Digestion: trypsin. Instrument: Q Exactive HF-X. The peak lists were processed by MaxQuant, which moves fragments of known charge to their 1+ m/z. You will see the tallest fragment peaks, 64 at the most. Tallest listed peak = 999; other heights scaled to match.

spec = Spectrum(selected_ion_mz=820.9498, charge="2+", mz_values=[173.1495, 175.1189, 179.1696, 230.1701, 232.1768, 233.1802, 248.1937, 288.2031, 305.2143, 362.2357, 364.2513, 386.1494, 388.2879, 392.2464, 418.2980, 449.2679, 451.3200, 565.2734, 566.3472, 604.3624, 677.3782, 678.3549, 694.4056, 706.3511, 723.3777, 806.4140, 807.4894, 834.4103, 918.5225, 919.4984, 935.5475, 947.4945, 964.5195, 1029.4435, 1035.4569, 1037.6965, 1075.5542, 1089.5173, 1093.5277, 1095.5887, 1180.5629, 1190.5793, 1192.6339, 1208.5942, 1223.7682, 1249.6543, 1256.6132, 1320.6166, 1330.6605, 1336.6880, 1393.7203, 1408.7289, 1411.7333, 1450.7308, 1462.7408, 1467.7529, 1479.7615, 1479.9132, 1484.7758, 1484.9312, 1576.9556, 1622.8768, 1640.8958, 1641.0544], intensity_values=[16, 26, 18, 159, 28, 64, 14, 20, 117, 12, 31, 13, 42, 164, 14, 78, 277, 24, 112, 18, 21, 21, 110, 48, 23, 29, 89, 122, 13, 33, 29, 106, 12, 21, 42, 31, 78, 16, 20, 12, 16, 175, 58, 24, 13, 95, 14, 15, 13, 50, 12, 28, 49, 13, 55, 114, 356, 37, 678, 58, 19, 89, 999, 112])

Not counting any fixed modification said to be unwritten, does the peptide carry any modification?
Yes, modified as follows: a TMTpro tag on the N-terminus, carbamidomethylation on C4 and a TMTpro tag on K9.

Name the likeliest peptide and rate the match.
[TMTpro]-SGPC[Carbamidomethyl]QLQDK[TMTpro] (prob. 99%)

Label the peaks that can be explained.
1640.8958,precursor
451.3200,y1
1190.5793,b8
392.2464,b1
834.4103,b5
305.2143,tag ion
566.3472,y2
694.4056,y3
947.4945,b6
1249.6543,y8
807.4894,y4
449.2679,b2
1075.5542,b7
1192.6339,y7
706.3511,b4
919.4984,a6
364.2513,a1
806.4140,a5
935.5475,y5
677.3782,y3-17
678.3549,a4
386.1494,int(PC[Carbamidomethyl]Q)
918.5225,y5-17
1095.5887,y6

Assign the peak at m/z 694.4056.
The signal at m/z 694.4056 corresponds to y3, namely the last 3 residues (QDK), charge 1+.

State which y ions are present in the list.
y1, y2, y3, y4, y5, y6, y7 and y8.